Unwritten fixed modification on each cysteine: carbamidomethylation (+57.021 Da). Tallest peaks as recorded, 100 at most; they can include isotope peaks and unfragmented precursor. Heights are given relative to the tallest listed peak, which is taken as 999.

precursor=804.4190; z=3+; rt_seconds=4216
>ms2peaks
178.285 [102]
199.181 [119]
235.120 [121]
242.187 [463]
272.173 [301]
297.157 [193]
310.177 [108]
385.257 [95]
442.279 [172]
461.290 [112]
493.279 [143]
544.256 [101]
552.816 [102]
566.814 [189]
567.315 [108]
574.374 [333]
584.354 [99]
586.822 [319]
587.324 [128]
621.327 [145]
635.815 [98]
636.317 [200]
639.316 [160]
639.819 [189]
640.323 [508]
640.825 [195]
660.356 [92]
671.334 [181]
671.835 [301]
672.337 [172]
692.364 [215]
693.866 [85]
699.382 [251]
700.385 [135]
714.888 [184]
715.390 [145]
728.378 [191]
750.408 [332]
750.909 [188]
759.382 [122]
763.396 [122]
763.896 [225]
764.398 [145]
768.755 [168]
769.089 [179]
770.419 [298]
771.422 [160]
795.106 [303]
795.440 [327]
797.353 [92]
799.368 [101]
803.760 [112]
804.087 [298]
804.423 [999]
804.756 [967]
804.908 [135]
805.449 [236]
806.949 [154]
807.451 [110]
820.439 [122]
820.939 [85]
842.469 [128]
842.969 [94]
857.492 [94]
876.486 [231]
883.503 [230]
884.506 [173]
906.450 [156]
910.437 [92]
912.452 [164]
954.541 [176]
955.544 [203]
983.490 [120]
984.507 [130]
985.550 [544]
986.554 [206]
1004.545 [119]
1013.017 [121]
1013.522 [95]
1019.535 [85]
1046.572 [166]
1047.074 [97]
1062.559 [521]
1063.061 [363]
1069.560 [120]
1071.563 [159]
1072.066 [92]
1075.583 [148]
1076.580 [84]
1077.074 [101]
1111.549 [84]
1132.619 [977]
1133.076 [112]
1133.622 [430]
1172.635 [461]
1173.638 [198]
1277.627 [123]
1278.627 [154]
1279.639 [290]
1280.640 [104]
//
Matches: none found
Precursor neutral mass: 2410.235 Da

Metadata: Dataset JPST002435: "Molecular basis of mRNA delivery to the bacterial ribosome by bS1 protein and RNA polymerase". Origin (species): Escherichia coli. The sample: fraction: peptide SEC fraction 7. Digestion enzyme: trypsin. Spectra were acquired by HCD fragmentation; the instrument was Orbitrap Fusion Lumos.